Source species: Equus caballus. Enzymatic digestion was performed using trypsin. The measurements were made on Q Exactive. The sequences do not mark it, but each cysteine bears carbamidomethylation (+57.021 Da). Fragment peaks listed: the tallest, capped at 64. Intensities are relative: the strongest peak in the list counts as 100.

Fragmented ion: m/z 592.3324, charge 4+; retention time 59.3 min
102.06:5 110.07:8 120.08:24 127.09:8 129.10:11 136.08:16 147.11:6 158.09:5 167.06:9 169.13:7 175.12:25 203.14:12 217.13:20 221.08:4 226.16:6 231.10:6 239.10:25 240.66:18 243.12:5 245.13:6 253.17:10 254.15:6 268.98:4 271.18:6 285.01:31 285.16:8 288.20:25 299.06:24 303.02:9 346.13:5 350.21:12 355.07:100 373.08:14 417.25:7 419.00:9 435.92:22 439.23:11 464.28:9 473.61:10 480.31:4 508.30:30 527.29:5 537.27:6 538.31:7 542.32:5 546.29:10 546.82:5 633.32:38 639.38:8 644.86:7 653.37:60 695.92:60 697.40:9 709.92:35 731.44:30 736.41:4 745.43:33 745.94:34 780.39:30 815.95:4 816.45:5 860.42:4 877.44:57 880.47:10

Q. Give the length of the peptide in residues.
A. 20 residues in total.

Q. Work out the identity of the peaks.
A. y(1) +R (175.12), y(2) +L (288.20), y(3) +E (417.25), y(4) +E (546.29), y(5) +S (633.32), y(6) +F (780.39), y(7) +P (877.44), y(7)^2+ (439.23), y(14)^2+ (815.95), y(15)^2+ +E (880.47), b(4) (508.30), b(6) +VE (736.41), b(9)^2+ +SLR (546.82), b(11)^2+ +VN (653.37), b(11)^3+ (435.92), b(12)^2+ +L (709.92), b(12)^3+ (473.61), b(13)^2+ +A (745.43), y(1)-NH3 (158.09), y(2)-NH3 (271.18), y(7)-NH3 (860.42), b(2)-NH3 (253.17), b(2)-NH3^2+ (127.09), b(9)-NH3^2+ (538.31), b(11)-NH3^2+ (644.86), a(4) (480.31), int PF-CO (217.13), int PF (245.13), int SEE (346.13), E immonium (102.06), H immonium (110.07), F immonium (120.08), b(13)^2+ isotope (745.94), y(14)^2+ isotope (816.45)

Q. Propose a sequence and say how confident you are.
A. {"LRTHVESLRVNLAPFSEELR": "99%"}

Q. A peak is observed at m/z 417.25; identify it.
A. That's y(3) at m/z 417.25, in other words the last 3 residues (ELR), charge 1+.

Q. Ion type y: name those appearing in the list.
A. y1, y2, y3, y4, y5, y6, y7, y14 and y15.